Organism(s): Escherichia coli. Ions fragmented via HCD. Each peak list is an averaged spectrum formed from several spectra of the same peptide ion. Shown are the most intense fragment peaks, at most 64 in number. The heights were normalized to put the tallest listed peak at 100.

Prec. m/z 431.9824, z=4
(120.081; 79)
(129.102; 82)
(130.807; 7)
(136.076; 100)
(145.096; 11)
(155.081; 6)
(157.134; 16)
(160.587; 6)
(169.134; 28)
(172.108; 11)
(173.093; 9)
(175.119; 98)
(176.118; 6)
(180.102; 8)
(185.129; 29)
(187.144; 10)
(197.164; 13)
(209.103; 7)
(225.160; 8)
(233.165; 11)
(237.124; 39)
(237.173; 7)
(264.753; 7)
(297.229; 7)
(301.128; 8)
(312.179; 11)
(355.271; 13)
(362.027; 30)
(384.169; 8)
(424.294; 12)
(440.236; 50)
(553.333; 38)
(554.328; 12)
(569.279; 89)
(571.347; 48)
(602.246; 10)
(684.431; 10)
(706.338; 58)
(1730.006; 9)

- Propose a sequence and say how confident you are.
  KILDTLATYHEQHR (high)

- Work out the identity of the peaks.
  136.076 is Imm-Y; 175.119 is y1; 569.279 is y4; 706.338 is y5; 440.236 is y3; 571.347 is b5; 553.333 is b5-H2O; 185.129 is internal-LA; 169.134 is b3-H2O²⁺; 157.134 is internal-LA-CO; 355.271 is b3; 554.328 is b5-H2O isotope; 312.179 is y2; 145.096 is internal-AT-CO; 684.431 is b6; 173.093 is internal-AT; 225.160 is b2-NH3; 301.128 is internal-YH; 155.081 is internal-AT-H2O; 176.118 is y1 isotope

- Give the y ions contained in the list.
  y1, y2, y3, y4 and y5.

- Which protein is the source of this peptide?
  Selenocysteine-specific elongation factor (selB, P14081), residues 422 to 435.

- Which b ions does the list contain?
  b3, b5 and b6.

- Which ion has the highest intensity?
  That peak, m/z 136.076, is Imm-Y: the immonium ion of tyrosine.